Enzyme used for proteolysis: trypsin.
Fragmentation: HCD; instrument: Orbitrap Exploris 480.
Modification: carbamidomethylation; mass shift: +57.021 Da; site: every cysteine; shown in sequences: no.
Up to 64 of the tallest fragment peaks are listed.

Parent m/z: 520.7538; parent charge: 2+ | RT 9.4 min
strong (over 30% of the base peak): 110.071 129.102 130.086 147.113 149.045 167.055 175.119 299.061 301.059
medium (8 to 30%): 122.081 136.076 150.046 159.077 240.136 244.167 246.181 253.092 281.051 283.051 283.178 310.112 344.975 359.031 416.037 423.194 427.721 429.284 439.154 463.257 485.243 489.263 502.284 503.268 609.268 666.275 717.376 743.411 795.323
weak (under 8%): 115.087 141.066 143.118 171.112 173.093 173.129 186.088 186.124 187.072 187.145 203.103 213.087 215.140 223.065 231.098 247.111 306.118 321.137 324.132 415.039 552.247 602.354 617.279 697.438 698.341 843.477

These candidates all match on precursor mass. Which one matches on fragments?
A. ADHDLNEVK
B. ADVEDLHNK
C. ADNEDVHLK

A: ADHDLNEVK. The number of matched b and y ions is 13 for A, 4 for B and 4 for C.

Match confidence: near certain, 99%
Assigned peaks: y(1) = 147.113; y(2) = 246.181; y(4) = 489.263; y(5) = 602.354; y(6) = 717.376; y(7)++ = 427.721; y(8)++ = 485.243; b(2) = 187.072; b(3) = 324.132; b(4) = 439.154; b(5) = 552.247; b(6) = 666.275; b(7) = 795.323; y(1)-H2O = 129.102; y(1)-NH3 = 130.086; b(3)-H2O = 306.118; a(2) = 159.077; imm. H = 110.071